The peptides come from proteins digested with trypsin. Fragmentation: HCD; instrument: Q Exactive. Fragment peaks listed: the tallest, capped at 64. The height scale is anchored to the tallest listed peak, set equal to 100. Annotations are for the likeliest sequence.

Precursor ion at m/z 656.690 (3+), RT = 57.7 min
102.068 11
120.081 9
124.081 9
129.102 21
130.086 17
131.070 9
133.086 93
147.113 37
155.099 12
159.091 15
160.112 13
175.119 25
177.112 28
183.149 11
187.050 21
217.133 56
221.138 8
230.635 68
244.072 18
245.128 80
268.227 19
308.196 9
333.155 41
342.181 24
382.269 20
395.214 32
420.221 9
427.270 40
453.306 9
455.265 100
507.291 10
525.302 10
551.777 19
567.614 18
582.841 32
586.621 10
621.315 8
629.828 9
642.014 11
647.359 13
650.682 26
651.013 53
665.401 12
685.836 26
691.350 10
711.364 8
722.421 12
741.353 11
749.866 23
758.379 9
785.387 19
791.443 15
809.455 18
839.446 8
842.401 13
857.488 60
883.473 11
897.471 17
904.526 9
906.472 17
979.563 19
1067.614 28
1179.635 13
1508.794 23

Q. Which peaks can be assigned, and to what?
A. y1 = 175.12, y3++ = 230.64, b1 = 268.23, b2 = 382.27, y6++ = 395.21, b3 = 453.31, y9++ = 551.78, y14+++ = 567.61, y10-NH3++ = 621.32, y10++ = 629.83, p-H2O+++ = 650.68, p-NH3+++ = 651.01, y11-NH3++ = 685.84, y12-NH3++ = 749.87, y12++ = 758.38, y13-NH3++ = 785.39, y14-NH3++ = 842.40, b14++ = 897.47, b9 = 1179.64, b12 = 1508.79

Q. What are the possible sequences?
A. (myr)-GNAQERPSETIDRER, good, 85%